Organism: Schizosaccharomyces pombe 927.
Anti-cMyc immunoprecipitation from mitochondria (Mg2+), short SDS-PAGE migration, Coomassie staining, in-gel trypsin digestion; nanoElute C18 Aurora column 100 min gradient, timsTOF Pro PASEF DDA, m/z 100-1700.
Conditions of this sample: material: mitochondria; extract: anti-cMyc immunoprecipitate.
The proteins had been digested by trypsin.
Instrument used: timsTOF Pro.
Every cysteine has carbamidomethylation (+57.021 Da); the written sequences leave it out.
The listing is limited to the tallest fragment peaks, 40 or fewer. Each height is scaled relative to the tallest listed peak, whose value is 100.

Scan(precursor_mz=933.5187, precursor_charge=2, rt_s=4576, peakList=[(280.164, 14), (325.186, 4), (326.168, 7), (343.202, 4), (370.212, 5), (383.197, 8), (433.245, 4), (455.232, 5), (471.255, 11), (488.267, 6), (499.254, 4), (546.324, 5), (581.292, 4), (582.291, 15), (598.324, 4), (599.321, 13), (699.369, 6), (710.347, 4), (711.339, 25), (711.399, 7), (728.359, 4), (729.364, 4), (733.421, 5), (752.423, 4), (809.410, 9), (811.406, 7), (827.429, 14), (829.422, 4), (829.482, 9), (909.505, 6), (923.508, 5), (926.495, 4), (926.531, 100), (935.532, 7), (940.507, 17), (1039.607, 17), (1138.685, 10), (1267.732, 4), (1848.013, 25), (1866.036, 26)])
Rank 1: QTLGAQEVIPPSVLTNAK (0.99)
Mods: none; Formula: C82H140N22O27; Explained intensity: 74%; Bond coverage: 9 of 17; Protein match: SH3 domain-containing protein PJ696.02 (SPAPJ696.02, Q9URW6); Residues: 30-47; Species: Schizosaccharomyces pombe; Measured neutral mass: 1865.023 Da
Peak annotations: 433.245 y4; 546.324 y5; 829.482 y8; 926.531 y9; 1039.607 y10; 1138.685 y11; 1267.732 y12; 343.202 b3; 471.255 b5; 599.321 b6; 728.359 b7; 827.429 b8; 940.507 b9; 909.505 y9-17; 325.186 b3-18; 326.168 b3-17; 383.197 b4-17; 582.291 b6-17; 710.347 b7-18; 711.339 b7-17; 809.410 b8-18; 1866.036 p; 370.212 internal-LGAQ